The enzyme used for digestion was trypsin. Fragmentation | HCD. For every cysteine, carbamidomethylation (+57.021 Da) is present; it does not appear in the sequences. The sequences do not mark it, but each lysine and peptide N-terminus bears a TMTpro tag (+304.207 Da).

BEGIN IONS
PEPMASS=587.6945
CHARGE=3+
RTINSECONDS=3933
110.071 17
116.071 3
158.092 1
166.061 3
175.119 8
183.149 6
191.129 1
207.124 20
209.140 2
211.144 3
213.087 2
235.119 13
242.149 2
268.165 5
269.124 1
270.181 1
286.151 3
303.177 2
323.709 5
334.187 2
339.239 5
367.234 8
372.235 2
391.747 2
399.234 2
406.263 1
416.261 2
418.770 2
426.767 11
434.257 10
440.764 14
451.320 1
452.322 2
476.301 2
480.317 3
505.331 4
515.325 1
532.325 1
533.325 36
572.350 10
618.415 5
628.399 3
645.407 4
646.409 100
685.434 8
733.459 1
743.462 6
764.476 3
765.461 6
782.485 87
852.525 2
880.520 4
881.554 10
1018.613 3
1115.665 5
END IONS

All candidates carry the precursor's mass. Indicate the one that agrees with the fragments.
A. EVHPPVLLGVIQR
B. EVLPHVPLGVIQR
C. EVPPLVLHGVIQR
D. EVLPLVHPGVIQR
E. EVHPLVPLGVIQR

B
Ion types: b and y; matched: 8 for A, 17 for B, 7 for C, 11 for D and 13 for E.

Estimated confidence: confident, 99%
Ions assigned: 175.119 (y1), 303.177 (y2), 416.261 (y3), 515.325 (y4), 572.350 (y5), 685.434 (y6), 782.485 (y7), 391.747 (y7 2+), 881.554 (y8), 1018.613 (y9), 1115.665 (y10), 434.257 (b1), 533.325 (b2), 646.409 (b3), 743.462 (b4), 880.520 (b5), 440.764 (b5 2+), 158.092 (y1-NH3), 286.151 (y2-NH3), 399.234 (y3-NH3), 765.461 (y7-NH3), 628.399 (b3-H2O), 406.263 (a1), 505.331 (a2), 618.415 (a3), 852.525 (a5), 183.149 (int. LP-CO), 207.124 (int. PH-CO), 211.144 (int. LP), 235.119 (int. PH), 242.149 (int. IQ), 268.165 (int. PLG), 270.181 (int. LGV), 334.187 (int. PHV), 367.234 (int. VPLG), 480.317 (int. PLGVI), 110.071 (immonium H)